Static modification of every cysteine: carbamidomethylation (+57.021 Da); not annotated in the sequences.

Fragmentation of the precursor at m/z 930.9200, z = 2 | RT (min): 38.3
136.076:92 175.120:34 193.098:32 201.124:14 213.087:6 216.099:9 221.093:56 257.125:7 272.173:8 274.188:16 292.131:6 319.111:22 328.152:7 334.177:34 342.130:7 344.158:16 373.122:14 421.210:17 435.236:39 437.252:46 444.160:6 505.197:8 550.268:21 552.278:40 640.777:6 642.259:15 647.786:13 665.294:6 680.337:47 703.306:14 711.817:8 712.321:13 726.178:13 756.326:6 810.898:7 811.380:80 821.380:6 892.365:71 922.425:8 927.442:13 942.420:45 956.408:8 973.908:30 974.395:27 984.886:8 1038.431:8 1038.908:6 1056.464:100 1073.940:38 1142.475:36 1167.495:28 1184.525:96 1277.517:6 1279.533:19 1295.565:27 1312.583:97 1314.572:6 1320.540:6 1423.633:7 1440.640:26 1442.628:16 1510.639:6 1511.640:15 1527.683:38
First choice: GYLSQQQNMMQDYVR
Estimated probability: 99%
PTMs: none
Error: -2.2 ppm
Explained intensity: 66%
Bond coverage: 13 of 14
Protein: Histone-arginine methyltransferase CARM1 (CARM1, Q86X55)
Measured neutral mass: 1859.825 Da
Order taken from the database: G1-Y2
What each peak is: 175.12 -> y1; 274.19 -> y2; 437.25 -> y3; 552.28 -> y4; 680.34 -> y5; 811.38 -> y6; 942.42 -> y7; 1056.46 -> y8; 1184.53 -> y9; 1312.58 -> y10; 1440.64 -> y11; 1527.68 -> y12; 221.09 -> b2; 334.18 -> b3; 421.21 -> b4; 1167.50 -> y9-NH3; 1295.57 -> y10-NH3; 647.79 -> y10-H2O++; 711.82 -> y11-H2O++; 1510.64 -> y12-NH3; 193.10 -> a2; 201.12 -> int. LS; 216.10 -> int. SQ; 257.13 -> int. QQ; 344.16 -> int. SQQ; 136.08 -> imm. Y; 712.32 -> y11-H2O++ isotope

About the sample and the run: Taxon: Homo sapiens. Frag. method: HCD.